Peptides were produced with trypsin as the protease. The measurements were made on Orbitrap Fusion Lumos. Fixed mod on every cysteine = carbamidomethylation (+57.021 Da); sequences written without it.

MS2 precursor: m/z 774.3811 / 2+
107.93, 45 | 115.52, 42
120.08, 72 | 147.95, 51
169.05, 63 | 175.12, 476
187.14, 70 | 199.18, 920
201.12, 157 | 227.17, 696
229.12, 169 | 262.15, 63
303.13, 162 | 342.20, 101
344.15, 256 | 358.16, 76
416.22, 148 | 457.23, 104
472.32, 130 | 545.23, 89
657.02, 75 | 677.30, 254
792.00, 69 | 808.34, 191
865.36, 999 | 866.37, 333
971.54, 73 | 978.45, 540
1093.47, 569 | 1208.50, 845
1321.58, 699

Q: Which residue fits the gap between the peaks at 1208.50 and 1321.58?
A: The peaks are 113.08 apart, matching leucine or isoleucine (L/I) with residue mass 113.08.

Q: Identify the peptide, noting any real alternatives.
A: LLLDDLGMNSWDR
Chance of being right: 99%

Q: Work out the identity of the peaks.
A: 175.12 y1, 199.18 a2, 201.12 internal-LD-CO, 227.17 b2, 229.12 internal-LD, 342.20 internal-LLD, 344.15 internal-LDD, 457.23 internal-LLDD, 677.30 y5, 808.34 y6, 865.36 y7, 978.45 y8, 1093.47 y9, 1208.50 y10, 1321.58 y11

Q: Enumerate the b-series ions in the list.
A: b2.

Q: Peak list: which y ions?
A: y1, y5, y6, y7, y8, y9, y10 and y11.

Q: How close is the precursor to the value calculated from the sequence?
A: The mass error is +1.7 ppm, as the calculated m/z is 774.3798.